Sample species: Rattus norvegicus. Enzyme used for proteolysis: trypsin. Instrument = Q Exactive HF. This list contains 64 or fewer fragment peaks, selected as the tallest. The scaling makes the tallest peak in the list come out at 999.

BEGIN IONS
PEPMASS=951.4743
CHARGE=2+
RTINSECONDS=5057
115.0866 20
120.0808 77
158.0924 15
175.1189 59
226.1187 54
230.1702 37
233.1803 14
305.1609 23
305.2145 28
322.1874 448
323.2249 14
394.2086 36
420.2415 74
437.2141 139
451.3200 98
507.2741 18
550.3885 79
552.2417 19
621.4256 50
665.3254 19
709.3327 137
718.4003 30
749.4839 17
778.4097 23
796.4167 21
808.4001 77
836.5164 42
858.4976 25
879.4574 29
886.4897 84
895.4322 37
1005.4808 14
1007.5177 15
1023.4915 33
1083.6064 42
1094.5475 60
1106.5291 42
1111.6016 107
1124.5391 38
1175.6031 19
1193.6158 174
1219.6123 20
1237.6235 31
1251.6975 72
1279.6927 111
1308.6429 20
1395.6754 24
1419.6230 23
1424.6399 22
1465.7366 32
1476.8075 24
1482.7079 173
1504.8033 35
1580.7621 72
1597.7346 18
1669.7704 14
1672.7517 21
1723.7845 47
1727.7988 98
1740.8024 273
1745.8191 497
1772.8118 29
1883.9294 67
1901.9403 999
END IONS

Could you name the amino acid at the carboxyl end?
R (arginine).

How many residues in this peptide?
A total of 14 residues.

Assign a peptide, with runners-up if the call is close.
1. (tmtpro)-DSSDVSQTLLDDFR - secure, 99%

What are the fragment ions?
120.0808: imm F; 158.0924: y1-NH3; 175.1189: y1; 305.1609: y2-NH3; 305.2145: whole tag; 322.1874: y2; 420.2415: b1; 437.2141: y3; 507.2741: b2; 552.2417: y4; 665.3254: y5; 709.3327: b4; 778.4097: y6; 808.4001: b5; 879.4574: y7; 895.4322: b6; 1005.4808: b7-H2O; 1007.5177: y8; 1023.4915: b7; 1094.5475: y9; 1106.5291: b8-H2O; 1124.5391: b8; 1175.6031: y10-H2O; 1193.6158: y10; 1219.6123: b9-H2O; 1237.6235: b9; 1308.6429: y11; 1395.6754: y12; 1465.7366: b11; 1482.7079: y13; 1580.7621: b12; 1901.9403: p

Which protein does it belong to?
WD repeat and FYVE domain-containing protein 3 (Wdfy3, A0A8I6A7K7), residues 292 to 305 (other genes whose proteins hold it: 1).

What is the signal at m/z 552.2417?
m/z 552.2417 is assigned as y4, that is, the last 4 residues (DDFR), charge 1+.

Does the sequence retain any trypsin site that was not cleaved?
Zero.

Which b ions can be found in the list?
b1, b2, b4, b5, b6, b7, b8, b9, b11 and b12.